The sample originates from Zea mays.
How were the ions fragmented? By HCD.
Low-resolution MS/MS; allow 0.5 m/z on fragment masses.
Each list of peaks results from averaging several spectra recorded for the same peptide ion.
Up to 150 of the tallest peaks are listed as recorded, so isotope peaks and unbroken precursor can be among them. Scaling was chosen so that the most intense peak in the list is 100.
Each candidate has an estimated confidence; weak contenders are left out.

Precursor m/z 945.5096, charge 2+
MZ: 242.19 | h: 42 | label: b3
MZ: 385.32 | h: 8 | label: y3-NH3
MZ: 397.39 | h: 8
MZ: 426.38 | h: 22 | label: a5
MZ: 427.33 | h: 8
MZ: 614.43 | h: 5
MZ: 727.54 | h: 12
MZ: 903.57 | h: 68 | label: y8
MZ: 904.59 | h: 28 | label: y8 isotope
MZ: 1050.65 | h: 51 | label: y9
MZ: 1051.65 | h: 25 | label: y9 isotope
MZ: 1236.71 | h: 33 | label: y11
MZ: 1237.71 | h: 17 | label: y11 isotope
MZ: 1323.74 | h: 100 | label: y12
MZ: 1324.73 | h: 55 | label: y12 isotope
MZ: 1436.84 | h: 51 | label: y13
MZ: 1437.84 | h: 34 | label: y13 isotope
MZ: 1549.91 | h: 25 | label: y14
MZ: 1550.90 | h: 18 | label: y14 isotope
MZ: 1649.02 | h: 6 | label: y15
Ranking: {"AAVVLISDAFGFEAPNLR": "90%"}
Modifications: none; Molecular formula: C87H136N22O25; Theoretical neutral mass: 1889.0047 Da; Intensity explained: 95%; Bonds covered: 7 of 17; Residues whose order the peaks leave open: A1-V3, D8-A9, G11-R18